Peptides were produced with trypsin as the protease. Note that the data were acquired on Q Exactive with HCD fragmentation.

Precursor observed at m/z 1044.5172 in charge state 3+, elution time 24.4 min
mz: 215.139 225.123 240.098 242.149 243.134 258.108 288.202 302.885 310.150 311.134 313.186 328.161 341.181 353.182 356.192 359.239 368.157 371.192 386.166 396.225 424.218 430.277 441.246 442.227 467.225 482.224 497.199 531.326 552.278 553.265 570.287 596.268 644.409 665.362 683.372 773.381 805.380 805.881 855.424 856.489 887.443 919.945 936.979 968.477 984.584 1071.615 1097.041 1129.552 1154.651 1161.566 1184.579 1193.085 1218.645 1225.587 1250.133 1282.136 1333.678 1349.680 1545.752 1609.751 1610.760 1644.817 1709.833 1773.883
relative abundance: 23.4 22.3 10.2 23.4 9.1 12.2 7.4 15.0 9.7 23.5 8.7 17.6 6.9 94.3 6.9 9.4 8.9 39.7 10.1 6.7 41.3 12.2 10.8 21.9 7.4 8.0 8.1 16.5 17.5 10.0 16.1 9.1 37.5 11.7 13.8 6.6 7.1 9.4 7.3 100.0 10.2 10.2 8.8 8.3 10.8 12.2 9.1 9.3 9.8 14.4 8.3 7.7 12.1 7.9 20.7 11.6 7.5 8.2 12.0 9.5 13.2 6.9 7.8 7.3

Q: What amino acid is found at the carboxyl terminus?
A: Arginine, symbol R.

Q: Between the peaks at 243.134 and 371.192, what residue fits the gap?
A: The difference is 128.058, which corresponds to glutamine (Q), residue mass 128.059.

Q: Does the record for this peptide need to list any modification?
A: Yes, the peptide is modified: oxidation on M15 and oxidation on M17.

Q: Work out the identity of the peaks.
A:
  288.202 y2
  359.239 y3
  430.277 y4
  531.326 y5
  644.409 y6
  856.489 y8
  984.584 y9
  1071.615 y10
  1218.645 y11
  1333.678 y12
  1609.751 y14
  805.380 y14^2
  968.477 y17^2
  243.134 b2
  371.192 b3
  442.227 b4
  570.287 b5
  683.372 b6
  1154.651 y11-64
  1545.752 y14-64
  773.381 y14-64^2
  1644.817 y15-64
  225.123 b2-18
  353.182 b3-18
  424.218 b4-18
  552.278 b5-18
  553.265 b5-17
  665.362 b6-18
  215.139 a2
  240.098 internal-QE-18
  242.149 internal-LQ
  258.108 internal-QE
  313.186 internal-LQA
  328.161 internal-QAQ
  341.181 internal-KPD
  356.192 internal-QQV
  368.157 internal-QEQ-18
  386.166 internal-QEQ
  441.246 internal-LQAQ
  805.881 y14^2 isotope
  1610.760 y14 isotope

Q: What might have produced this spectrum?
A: ELQAQLQEQQVQVEM(ox)DM(ox)SKPDLTAALR
Estimated confidence: 99%

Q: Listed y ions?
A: y2, y3, y4, y5, y6, y8, y9, y10, y11, y12, y14 and y17.

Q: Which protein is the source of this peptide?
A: Desmin (Des, P31001), residues 248 to 274.

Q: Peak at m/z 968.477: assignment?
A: The peak at m/z 968.477 is assigned to y17^2, which represents the last 17 residues (VQVEMDMSKPDLTAALR), charge 2+.

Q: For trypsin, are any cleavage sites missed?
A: No, none.